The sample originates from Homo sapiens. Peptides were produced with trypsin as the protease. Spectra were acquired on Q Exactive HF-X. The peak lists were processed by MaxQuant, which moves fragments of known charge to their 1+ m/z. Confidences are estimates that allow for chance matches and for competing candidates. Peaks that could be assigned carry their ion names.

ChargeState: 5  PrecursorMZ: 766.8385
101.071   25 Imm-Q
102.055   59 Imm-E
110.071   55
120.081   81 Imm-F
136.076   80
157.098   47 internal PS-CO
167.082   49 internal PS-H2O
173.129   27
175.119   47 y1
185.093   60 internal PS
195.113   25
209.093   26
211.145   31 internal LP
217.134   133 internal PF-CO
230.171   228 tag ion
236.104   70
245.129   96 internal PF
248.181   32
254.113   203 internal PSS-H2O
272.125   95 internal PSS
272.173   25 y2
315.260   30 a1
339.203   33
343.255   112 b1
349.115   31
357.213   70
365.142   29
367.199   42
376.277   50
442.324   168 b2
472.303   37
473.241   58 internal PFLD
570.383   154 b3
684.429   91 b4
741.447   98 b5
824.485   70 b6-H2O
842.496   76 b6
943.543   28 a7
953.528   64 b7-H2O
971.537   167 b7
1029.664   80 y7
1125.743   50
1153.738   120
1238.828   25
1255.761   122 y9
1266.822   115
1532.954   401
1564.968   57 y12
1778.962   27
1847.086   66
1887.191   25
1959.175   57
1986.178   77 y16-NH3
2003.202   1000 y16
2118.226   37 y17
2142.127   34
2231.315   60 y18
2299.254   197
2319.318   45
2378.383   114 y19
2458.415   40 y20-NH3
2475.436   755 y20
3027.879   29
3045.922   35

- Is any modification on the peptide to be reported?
  Yes. Reportable: a TMT 6/10/11-plex tag on the N-terminus and a TMT 6/10/11-plex tag on K28.

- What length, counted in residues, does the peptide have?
  A total of 31 residues.

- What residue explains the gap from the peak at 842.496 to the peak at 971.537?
  The separation is 129.041, consistent with glutamate (E) at residue mass 129.043.

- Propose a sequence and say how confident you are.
  (tmt)-LVQNGTEPSSLPFLDPNARPLVPEVSIK(tmt)TPR
ID confidence: 99%

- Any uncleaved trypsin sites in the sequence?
  1 missed, following K28.

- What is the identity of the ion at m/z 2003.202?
  The peak at m/z 2003.202 belongs to y16, i.e. the last 16 residues (PNARPLVPEVSIKTPR), charge 1+.

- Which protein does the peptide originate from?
  Multifunctional protein CAD (CAD, P27708), residues 138 to 168.

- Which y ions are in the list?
  y1, y2, y7, y9, y12, y16, y17, y18, y19 and y20.